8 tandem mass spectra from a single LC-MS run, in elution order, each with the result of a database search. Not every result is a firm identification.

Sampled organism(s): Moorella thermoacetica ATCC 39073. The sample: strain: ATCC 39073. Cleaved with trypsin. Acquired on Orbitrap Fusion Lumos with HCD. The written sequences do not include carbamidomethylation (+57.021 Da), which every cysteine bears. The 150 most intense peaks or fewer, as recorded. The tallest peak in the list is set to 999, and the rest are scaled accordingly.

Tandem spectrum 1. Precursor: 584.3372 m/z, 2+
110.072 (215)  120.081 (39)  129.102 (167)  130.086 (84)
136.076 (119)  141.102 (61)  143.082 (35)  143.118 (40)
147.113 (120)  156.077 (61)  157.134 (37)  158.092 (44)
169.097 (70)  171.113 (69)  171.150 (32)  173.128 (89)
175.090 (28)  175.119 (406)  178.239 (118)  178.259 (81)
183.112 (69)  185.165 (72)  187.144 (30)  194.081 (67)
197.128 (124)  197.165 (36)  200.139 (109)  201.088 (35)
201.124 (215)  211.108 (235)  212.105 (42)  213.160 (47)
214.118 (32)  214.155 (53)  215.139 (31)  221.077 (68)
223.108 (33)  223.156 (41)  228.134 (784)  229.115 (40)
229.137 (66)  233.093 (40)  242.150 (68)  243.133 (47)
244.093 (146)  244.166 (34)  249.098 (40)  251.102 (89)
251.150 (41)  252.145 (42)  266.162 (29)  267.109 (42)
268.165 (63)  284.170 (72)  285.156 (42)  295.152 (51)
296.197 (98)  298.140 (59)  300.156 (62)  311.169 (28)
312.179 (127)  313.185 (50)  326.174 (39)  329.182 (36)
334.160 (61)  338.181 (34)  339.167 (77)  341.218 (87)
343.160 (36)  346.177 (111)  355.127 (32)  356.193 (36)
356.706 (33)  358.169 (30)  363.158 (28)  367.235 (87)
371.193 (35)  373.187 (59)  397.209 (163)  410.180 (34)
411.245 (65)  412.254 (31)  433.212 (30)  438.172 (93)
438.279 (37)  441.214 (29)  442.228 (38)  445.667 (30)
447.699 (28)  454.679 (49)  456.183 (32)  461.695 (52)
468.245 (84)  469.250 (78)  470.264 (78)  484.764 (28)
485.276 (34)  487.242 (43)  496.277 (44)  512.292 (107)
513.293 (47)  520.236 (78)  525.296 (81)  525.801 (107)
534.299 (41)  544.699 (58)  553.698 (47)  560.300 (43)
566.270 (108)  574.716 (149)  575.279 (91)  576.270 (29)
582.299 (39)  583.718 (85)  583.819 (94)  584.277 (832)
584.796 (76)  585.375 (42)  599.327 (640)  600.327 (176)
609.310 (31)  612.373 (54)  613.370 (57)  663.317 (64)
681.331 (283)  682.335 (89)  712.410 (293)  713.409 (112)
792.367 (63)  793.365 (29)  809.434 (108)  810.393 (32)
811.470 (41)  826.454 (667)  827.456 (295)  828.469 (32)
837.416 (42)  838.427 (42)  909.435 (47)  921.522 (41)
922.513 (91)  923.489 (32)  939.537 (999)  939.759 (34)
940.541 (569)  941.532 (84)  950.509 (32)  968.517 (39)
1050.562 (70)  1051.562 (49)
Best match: VQLNISTVHR picked at isotope +1, 0.99
Elemental formula: C50H87N17O15
Marked peaks: [(175.119, "y(1)"), (312.179, "y(2)"), (411.245, "y(3)"), (512.292, "y(4)"), (599.327, "y(5)"), (712.410, "y(6)"), (356.706, "y(6)++"), (826.454, "y(7)"), (939.537, "y(8)"), (534.299, "y(9)++"), (228.134, "b(2)"), (341.218, "b(3)"), (158.092, "y(1)-NH3"), (295.152, "y(2)-NH3"), (582.299, "y(5)-NH3"), (809.434, "y(7)-NH3"), (921.522, "y(8)-H2O"), (922.513, "y(8)-NH3"), (1050.562, "y(9)-NH3"), (525.296, "y(9)-H2O++"), (211.108, "b(2)-NH3"), (200.139, "a(2)"), (173.128, "internal-IS-CO"), (183.112, "internal-IS-H2O"), (201.124, "internal-IS"), (214.155, "internal-QL-CO"), (242.150, "internal-QL"), (338.181, "internal-TVH"), (356.193, "internal-QLN"), (110.072, "H immonium"), (229.137, "b(2) M+1"), (313.185, "y(2) M+1"), (513.293, "y(4) M+1"), (525.801, "y(9)-H2O++ M+1"), (600.327, "y(5) M+1"), (713.409, "y(6) M+1"), (827.456, "y(7) M+1"), (940.541, "y(8) M+1"), (1051.562, "y(9)-NH3 M+1")]

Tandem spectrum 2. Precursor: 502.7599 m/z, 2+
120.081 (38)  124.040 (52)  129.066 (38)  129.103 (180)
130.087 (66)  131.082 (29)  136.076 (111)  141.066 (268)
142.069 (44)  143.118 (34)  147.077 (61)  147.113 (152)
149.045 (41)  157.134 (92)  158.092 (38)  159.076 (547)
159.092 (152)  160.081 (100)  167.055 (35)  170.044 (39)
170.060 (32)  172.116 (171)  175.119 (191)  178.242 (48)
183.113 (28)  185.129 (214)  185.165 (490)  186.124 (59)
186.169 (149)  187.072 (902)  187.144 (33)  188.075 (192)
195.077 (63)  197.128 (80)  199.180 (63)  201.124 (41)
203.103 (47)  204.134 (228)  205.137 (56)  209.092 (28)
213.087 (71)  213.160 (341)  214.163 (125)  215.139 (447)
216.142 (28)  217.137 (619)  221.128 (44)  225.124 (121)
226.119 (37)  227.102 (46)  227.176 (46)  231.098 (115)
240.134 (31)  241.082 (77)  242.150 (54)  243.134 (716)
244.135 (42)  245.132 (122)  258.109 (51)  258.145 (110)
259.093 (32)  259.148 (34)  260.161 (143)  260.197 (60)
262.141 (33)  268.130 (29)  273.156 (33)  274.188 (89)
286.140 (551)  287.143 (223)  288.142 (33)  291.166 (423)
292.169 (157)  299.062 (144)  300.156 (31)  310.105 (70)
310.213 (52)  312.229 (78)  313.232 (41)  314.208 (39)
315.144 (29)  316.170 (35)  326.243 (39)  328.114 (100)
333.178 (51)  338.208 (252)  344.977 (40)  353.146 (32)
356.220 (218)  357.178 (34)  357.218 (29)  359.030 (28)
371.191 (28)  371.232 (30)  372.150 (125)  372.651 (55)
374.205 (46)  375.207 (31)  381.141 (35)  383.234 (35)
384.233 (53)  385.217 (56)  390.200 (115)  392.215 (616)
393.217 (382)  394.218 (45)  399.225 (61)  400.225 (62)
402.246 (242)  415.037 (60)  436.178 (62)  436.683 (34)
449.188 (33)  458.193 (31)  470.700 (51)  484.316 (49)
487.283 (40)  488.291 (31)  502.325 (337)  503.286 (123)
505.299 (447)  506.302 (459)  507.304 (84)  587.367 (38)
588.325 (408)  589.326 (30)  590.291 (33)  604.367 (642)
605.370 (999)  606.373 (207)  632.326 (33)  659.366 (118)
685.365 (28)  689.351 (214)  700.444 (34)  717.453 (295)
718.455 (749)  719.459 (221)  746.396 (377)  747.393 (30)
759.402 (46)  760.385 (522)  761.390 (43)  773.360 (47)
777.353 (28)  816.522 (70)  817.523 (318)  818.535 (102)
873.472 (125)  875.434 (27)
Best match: MLAGELGAN(deam)K, 0.90
Elemental formula: C42H73N11O15S
Marked peaks: [(147.113, "y(1)"), (262.141, "y(2)"), (333.178, "y(3)"), (390.200, "y(4)"), (632.326, "y(6)"), (689.351, "y(7)"), (760.385, "y(8)"), (873.472, "y(9)"), (245.132, "b(2)"), (316.170, "b(3)"), (129.103, "y(1)-H2O"), (130.087, "y(1)-NH3"), (217.137, "a(2)"), (761.390, "y(8) M+1")]

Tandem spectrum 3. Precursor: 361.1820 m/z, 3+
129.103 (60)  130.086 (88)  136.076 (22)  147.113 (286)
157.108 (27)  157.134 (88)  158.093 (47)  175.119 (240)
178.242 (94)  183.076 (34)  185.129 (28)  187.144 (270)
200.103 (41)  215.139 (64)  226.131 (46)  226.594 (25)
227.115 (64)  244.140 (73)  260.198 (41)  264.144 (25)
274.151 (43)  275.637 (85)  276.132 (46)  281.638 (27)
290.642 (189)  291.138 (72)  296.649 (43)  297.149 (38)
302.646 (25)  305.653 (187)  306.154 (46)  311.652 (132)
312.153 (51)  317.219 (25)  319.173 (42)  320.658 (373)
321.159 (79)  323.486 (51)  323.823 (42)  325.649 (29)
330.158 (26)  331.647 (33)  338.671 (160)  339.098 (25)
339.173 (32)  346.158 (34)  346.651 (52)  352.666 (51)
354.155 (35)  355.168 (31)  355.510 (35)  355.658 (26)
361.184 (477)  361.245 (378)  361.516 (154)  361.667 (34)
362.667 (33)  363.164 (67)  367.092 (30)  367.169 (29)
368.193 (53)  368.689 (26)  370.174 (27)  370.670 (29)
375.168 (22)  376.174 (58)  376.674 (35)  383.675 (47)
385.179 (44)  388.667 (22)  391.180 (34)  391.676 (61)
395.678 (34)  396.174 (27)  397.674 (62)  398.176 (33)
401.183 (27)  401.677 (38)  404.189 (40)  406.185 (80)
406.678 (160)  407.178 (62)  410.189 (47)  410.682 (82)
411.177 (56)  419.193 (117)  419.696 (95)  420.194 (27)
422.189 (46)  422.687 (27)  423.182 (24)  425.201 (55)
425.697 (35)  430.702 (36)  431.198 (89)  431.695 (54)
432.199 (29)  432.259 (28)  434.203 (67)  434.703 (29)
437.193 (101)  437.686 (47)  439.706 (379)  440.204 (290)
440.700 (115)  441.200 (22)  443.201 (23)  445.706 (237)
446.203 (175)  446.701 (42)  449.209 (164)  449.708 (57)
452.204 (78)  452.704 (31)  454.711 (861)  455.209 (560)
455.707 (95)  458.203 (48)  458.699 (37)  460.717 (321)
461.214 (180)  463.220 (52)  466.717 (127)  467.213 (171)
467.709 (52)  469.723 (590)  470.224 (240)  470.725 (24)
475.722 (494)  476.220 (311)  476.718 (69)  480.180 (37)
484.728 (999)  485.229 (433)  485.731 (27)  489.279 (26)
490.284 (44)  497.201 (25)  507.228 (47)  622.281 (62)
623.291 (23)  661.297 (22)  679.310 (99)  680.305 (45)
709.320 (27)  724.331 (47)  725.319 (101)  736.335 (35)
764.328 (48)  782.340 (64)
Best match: IAQEIGLGSR + a calcium ion in place of two protons (+37.947 Da) (site open), 0.90
Marked peaks: [(175.119, "y(1)"), (319.173, "y(3)"), (432.259, "y(4)"), (489.279, "y(5)"), (385.179, "y(7)++"), (449.209, "y(8)++"), (484.728, "y(9)++"), (323.486, "y(9)+++"), (185.129, "b(2)"), (480.180, "b(4)"), (157.108, "y(1)-H2O"), (158.093, "y(1)-NH3"), (244.140, "y(2)-H2O"), (376.174, "y(7)-H2O++"), (440.700, "y(8)-NH3++"), (475.722, "y(9)-H2O++"), (157.134, "a(2)"), (355.510, "prec-NH3+++"), (361.184, "prec+++"), (367.092, "internal-AQE(ca)"), (323.823, "y(9)+++ M+1"), (361.516, "prec+++ M+1"), (376.674, "y(7)-H2O++ M+1"), (441.200, "y(8)-NH3++ M+1"), (449.708, "y(8)++ M+1"), (476.220, "y(9)-H2O++ M+1"), (476.718, "y(9)-H2O++ M+2"), (485.229, "y(9)++ M+1"), (485.731, "y(9)++ M+2")]

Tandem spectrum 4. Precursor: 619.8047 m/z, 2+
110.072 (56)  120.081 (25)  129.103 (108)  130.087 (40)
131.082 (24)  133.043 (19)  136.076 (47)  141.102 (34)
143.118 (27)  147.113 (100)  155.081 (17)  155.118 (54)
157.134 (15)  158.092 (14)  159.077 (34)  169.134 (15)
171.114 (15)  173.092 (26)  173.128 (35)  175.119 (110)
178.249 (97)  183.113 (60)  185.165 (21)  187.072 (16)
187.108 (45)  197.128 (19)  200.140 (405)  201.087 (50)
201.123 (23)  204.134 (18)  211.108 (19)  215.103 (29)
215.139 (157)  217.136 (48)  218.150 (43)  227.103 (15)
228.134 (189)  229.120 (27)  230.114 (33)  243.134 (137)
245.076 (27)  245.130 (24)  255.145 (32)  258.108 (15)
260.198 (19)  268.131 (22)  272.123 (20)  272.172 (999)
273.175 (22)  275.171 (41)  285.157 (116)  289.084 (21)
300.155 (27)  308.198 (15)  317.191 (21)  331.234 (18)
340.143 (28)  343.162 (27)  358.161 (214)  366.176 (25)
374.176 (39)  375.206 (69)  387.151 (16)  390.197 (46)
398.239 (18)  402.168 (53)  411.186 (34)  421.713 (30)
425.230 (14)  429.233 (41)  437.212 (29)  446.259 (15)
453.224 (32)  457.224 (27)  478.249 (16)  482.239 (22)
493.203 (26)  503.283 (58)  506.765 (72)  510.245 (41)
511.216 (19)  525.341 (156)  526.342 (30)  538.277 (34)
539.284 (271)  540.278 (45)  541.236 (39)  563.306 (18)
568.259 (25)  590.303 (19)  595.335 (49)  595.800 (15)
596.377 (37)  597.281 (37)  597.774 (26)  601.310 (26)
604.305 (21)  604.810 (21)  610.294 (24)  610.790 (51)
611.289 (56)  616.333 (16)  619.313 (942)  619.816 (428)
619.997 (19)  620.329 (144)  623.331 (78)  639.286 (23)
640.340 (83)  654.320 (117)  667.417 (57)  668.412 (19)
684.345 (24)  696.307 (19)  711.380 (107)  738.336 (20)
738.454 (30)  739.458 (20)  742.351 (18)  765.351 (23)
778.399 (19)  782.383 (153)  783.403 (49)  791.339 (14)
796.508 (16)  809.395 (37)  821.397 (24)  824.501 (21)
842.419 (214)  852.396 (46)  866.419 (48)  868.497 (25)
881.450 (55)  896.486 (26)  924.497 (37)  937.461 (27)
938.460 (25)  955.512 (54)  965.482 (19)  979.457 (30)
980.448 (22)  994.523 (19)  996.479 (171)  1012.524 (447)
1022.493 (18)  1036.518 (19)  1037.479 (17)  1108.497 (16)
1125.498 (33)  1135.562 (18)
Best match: IEDVQLN(-nh3)GDPR, 0.65
Marked peaks: [(175.119, "y(1)"), (272.172, "y(2)"), (541.236, "y(5)"), (654.320, "y(6)"), (782.383, "y(7)"), (881.450, "y(8)"), (996.479, "y(9)"), (243.134, "b(2)"), (358.161, "b(3)"), (457.224, "b(4)"), (158.092, "y(1)-NH3"), (255.145, "y(2)-NH3"), (765.351, "y(7)-NH3"), (979.457, "y(9)-NH3"), (1108.497, "y(10)-NH3"), (568.259, "b(5)-NH3"), (215.139, "a(2)"), (429.233, "a(4)"), (610.790, "prec-H2O++"), (611.289, "prec-NH3++"), (268.131, "internal-LN(-nh3)G"), (343.162, "internal-DVQ"), (273.175, "y(2) M+1")]

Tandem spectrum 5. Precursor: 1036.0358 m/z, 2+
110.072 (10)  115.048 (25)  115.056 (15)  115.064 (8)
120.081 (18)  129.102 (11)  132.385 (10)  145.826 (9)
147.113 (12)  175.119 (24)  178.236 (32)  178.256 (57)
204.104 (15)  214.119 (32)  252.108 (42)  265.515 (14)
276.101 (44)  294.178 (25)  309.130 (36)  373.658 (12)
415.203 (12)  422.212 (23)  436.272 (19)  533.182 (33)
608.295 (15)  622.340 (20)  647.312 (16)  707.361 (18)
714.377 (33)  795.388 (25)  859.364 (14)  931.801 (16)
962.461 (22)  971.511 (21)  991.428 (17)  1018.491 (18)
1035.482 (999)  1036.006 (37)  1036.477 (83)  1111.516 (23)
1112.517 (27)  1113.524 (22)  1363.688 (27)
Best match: NHGLWVADVVQHPDQIGGK picked at isotope +1, 0.85
Elemental formula: C92H140N28O27
Marked peaks: [(147.113, "y(1)"), (714.377, "y(7)"), (1363.688, "y(13)"), (252.108, "b(2)"), (309.130, "b(3)"), (422.212, "b(4)"), (608.295, "b(5)"), (707.361, "b(6)"), (962.461, "b(18)++"), (129.102, "y(1)-H2O"), (110.072, "H immonium")]

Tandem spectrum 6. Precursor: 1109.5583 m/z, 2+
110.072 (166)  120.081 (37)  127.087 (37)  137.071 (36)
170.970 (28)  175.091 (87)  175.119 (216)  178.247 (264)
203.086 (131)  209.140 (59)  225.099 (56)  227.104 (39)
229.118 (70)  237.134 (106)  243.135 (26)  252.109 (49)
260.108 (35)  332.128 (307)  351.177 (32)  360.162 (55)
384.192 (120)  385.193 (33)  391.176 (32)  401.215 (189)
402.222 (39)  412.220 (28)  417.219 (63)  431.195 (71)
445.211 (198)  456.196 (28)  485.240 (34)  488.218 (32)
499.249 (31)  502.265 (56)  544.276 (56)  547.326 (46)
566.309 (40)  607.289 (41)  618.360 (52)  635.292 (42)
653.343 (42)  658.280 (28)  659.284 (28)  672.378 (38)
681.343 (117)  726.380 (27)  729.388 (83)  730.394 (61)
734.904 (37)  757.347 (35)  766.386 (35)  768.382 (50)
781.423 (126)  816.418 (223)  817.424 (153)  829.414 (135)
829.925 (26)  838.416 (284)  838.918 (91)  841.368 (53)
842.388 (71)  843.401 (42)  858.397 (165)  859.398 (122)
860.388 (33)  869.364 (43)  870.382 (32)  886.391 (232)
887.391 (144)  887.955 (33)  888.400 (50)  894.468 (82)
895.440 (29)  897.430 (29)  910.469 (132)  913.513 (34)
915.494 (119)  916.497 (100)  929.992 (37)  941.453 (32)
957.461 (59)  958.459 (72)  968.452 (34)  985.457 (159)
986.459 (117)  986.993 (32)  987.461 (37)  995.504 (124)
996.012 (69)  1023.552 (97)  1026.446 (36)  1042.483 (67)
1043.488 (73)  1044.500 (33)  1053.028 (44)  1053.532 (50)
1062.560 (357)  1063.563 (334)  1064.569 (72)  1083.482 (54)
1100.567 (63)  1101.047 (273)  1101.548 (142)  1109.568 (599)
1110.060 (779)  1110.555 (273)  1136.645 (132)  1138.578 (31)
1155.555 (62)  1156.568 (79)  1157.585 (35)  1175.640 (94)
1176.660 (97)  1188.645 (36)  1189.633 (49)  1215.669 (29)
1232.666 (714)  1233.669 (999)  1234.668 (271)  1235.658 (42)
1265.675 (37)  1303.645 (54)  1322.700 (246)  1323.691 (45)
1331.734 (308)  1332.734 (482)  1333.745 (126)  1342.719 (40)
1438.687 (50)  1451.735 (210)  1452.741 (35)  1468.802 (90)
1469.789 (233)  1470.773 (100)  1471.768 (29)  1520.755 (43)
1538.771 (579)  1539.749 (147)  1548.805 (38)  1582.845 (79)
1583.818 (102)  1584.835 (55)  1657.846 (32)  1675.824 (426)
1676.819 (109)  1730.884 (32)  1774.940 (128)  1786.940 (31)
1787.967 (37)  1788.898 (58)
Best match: LDMAGFNHVGIFVSGGLTPER picked at isotope +1, 0.99
Elemental formula: C99H153N27O29S
Marked peaks: [(175.119, "y(1)"), (401.215, "y(3)"), (502.265, "y(4)"), (672.378, "y(6)"), (729.388, "y(7)"), (816.418, "y(8)"), (915.494, "y(9)"), (1062.560, "y(10)"), (1175.640, "y(11)"), (1232.666, "y(12)"), (1331.734, "y(13)"), (1468.802, "y(14)"), (734.904, "y(14)++"), (1582.845, "y(15)"), (1786.940, "y(17)"), (229.118, "b(2)"), (360.162, "b(3)"), (431.195, "b(4)"), (488.218, "b(5)"), (635.292, "b(6)"), (886.391, "b(8)"), (985.457, "b(9)"), (1042.483, "b(10)"), (1155.555, "b(11)"), (384.192, "y(3)-NH3"), (485.240, "y(4)-NH3"), (726.380, "y(14)-NH3++"), (869.364, "b(8)-NH3"), (607.289, "a(6)"), (858.397, "a(8)"), (957.461, "a(9)"), (1100.567, "prec-NH3++"), (260.108, "internal-MAG"), (351.177, "internal-NHV"), (456.196, "internal-GFNH"), (110.072, "H immonium"), (120.081, "F immonium"), (385.193, "y(3)-NH3 M+1"), (730.394, "y(7) M+1"), (817.424, "y(8) M+1"), (859.398, "a(8) M+1"), (887.391, "b(8) M+1"), (888.400, "b(8) M+2"), (916.497, "y(9) M+1"), (958.459, "a(9) M+1"), (986.459, "b(9) M+1"), (987.461, "b(9) M+2"), (1043.488, "b(10) M+1"), (1044.500, "b(10) M+2"), (1063.563, "y(10) M+1"), (1064.569, "y(10) M+2"), (1156.568, "b(11) M+1"), (1233.669, "y(12) M+1"), (1234.668, "y(12) M+2"), (1332.734, "y(13) M+1"), (1333.745, "y(13) M+2")]

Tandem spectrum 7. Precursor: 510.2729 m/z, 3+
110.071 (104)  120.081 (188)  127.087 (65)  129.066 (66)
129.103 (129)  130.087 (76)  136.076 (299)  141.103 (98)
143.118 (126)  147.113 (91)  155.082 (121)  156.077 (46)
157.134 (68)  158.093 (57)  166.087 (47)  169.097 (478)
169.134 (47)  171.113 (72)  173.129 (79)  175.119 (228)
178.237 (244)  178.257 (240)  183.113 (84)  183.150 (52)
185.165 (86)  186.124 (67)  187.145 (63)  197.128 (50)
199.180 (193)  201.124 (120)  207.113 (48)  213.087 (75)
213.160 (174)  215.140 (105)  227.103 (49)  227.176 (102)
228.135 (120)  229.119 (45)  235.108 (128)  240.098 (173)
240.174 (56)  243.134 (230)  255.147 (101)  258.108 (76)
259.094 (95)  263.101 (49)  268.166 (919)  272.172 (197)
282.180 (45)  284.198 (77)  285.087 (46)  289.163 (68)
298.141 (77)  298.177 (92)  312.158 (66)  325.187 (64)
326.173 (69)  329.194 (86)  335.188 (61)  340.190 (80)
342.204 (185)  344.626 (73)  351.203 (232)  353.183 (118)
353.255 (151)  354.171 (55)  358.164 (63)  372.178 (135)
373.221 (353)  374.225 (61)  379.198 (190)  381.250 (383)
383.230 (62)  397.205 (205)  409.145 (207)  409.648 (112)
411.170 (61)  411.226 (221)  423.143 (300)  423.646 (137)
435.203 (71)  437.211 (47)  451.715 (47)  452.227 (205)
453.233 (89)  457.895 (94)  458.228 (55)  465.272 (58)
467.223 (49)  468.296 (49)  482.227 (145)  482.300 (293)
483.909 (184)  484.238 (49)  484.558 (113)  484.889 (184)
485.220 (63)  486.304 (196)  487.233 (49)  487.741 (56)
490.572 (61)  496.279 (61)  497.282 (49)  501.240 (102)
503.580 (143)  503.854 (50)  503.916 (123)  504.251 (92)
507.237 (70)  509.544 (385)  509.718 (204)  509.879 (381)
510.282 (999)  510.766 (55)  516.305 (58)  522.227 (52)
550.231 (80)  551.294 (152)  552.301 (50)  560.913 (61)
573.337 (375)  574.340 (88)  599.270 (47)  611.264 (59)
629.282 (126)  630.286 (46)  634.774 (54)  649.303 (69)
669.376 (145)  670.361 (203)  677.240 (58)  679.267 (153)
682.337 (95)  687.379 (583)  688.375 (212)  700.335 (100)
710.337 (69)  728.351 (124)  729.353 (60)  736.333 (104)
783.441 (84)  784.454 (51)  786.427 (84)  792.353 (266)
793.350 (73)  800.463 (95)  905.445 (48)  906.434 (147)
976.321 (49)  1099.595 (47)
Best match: EQLEEVLNSLTPR picked at isotope +1, 0.99
Elemental formula: C65H110N18O24
Marked peaks: [(175.119, "y(1)"), (272.172, "y(2)"), (373.221, "y(3)"), (486.304, "y(4)"), (573.337, "y(5)"), (687.379, "y(6)"), (800.463, "y(7)"), (258.108, "b(2)"), (629.282, "b(5)"), (728.351, "b(6)"), (158.093, "y(1)-NH3"), (255.147, "y(2)-NH3"), (468.296, "y(4)-H2O"), (335.188, "y(6)-H2O++"), (783.441, "y(7)-NH3"), (240.098, "b(2)-H2O"), (353.183, "b(3)-H2O"), (482.227, "b(4)-H2O"), (611.264, "b(5)-H2O"), (710.337, "b(6)-H2O"), (342.204, "internal-EVL"), (358.164, "internal-EEV"), (372.178, "internal-LEE"), (374.225, "y(3) M+1"), (574.340, "y(5) M+1"), (630.286, "b(5) M+1"), (729.353, "b(6) M+1")]

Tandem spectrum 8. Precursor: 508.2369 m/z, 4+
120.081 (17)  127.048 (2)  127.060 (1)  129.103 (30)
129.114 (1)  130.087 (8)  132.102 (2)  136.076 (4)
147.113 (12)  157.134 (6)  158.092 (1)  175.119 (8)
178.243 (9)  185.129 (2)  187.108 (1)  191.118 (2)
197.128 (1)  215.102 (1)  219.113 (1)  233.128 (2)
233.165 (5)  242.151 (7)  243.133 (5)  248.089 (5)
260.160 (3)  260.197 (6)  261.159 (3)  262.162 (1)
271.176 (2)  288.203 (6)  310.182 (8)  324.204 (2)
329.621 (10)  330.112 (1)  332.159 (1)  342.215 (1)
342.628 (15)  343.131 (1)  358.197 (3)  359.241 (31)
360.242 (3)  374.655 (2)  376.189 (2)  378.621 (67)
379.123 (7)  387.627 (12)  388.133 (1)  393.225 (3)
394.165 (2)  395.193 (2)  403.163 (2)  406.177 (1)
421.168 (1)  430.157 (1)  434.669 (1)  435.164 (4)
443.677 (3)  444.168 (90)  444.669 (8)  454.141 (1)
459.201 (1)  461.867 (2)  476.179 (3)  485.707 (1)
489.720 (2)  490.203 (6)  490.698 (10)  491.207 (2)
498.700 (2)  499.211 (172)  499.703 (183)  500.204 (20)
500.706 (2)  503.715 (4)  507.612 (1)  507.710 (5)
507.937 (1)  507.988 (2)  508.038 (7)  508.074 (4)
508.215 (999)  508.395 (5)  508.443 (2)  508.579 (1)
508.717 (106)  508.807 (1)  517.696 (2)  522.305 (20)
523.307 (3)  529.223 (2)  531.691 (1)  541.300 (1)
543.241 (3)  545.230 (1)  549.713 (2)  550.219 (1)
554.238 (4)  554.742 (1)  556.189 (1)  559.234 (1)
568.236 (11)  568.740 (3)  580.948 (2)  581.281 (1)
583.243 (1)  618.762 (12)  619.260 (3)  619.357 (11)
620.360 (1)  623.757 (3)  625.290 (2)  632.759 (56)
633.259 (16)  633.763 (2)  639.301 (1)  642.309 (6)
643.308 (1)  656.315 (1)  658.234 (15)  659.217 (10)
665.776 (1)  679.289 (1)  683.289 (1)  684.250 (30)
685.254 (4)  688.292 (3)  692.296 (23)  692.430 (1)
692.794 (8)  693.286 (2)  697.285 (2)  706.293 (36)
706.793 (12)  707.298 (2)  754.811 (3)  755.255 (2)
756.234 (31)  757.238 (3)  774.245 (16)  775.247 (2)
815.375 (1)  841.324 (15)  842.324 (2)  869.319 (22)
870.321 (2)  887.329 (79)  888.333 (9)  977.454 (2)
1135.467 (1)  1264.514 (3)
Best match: ALEPMIPSEEEFPYAIR + a calcium ion in place of two protons (+37.947 Da) (site open), 0.40
Marked peaks: [(175.119, "y(1)"), (288.203, "y(2)"), (359.241, "y(3)"), (522.305, "y(4)"), (619.357, "y(5)"), (310.182, "y(5)++"), (185.129, "b(2)"), (1135.467, "b(10)"), (1264.514, "b(11)"), (158.092, "y(1)-NH3"), (271.176, "y(2)-NH3"), (342.215, "y(3)-NH3"), (157.134, "a(2)"), (120.081, "F immonium"), (129.114, "R immonium"), (136.076, "Y immonium"), (360.242, "y(3) M+1"), (523.307, "y(4) M+1"), (620.360, "y(5) M+1")]